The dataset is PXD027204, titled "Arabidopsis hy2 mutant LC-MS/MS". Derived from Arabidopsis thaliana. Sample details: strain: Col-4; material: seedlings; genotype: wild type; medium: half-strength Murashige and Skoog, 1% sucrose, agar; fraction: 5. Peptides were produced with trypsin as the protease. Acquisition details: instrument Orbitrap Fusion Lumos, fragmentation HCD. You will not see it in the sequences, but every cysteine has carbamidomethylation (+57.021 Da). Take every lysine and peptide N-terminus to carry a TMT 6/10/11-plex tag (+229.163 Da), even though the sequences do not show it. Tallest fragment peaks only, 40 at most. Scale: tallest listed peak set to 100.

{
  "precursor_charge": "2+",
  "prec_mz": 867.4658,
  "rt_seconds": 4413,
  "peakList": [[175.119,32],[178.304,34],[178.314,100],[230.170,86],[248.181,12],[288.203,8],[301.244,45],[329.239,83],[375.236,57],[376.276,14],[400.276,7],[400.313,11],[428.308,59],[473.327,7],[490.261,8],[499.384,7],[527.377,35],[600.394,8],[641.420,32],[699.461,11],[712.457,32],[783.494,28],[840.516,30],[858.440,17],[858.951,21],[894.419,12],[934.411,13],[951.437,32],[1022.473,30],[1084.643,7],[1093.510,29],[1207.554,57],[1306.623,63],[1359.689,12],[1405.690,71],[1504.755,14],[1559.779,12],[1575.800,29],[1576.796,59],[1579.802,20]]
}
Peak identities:
175.12 → y1
288.20 → y2
375.24 → y3
490.26 → y4
894.42 → y7
951.44 → y8
1022.47 → y9
1093.51 → y10
1207.55 → y11
1306.62 → y12
1405.69 → y13
329.24 → b1
428.31 → b2
527.38 → b3
641.42 → b4
712.46 → b5
783.49 → b6
840.52 → b7
1084.64 → b9
1359.69 → b11
934.41 → y8-17
301.24 → a1
400.31 → a2
499.38 → a3
858.95 → precursor-17^2
230.17 → tag ion
Proposed peptide: VVVNAAGPFCDSIR (prob. 0.99)
Mods: only the fixed ones; Chemical formula: C73[13C]4H125N20[15N]O22S; Theoretical neutral mass: 1732.9133 Da; Share of listed intensity explained: 72%; Bonds covered: 12 of 13; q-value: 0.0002; Order not shown by the fragments: P8-F9